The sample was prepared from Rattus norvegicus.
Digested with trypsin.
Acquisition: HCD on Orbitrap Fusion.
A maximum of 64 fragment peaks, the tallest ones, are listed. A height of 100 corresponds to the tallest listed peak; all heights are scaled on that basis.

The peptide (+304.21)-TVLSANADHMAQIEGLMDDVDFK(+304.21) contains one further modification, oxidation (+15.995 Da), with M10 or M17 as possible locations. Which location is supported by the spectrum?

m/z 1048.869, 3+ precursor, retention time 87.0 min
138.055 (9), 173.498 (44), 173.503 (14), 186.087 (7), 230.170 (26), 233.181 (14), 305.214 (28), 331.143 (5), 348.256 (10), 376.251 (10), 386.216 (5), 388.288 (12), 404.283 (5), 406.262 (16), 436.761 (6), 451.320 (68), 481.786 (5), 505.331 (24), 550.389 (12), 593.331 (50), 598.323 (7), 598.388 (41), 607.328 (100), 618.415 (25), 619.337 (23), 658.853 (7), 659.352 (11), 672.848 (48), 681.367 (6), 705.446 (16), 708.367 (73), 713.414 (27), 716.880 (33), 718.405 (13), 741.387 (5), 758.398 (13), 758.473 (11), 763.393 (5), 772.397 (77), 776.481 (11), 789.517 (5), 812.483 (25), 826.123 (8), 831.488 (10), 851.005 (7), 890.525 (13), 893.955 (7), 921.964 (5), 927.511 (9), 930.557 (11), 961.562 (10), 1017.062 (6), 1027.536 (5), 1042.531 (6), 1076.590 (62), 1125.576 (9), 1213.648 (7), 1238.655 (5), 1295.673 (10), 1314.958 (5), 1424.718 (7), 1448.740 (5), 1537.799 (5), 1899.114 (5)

It sits on M17: (+304.21)-TVLSANADHMAQIEGLM(+15.99)DDVDFK(+304.21). b10^2+ at 672.848, b11^2+ at 708.367 and b12^2+ at 772.397: consistent with M17, not with M10.

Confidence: almost certain, 99%
Labelled peaks: 186.087 = internal AN | 305.214 = whole tag | 331.143 = internal MAQ | 406.262 = b1 | 451.320 = y1 | 505.331 = b2 | 598.323 = b9-H2O^2+ | 598.388 = y2 | 607.328 = b9^2+ | 618.415 = b3 | 672.848 = b10^2+ | 705.446 = b4 | 708.367 = b11^2+ | 713.414 = y3 | 758.473 = b5-H2O | 763.393 = b12-H2O^2+ | 772.397 = b12^2+ | 776.481 = b5 | 812.483 = y4 | 890.525 = b6 | 921.964 = b15^2+ | 927.511 = y5 | 961.562 = b7 | 1027.536 = prec-CH4SO^3+ | 1042.531 = y6 | 1076.590 = b8 | 1125.576 = y7-CH4SO | 1213.648 = b9 | 1238.655 = y8-CH4SO | 1295.673 = y9-CH4SO | 1424.718 = y10-CH4SO | 1537.799 = y11-CH4SO
Another precursor seems to contribute: (+304.21)-AQDVLVQEMEVVK(+304.21), charge 2, m/z 1048.60; its peaks: 550.389 = y2 | 619.337 = b3 | 718.405 = b4 | 831.488 = b5 | 930.557 = b6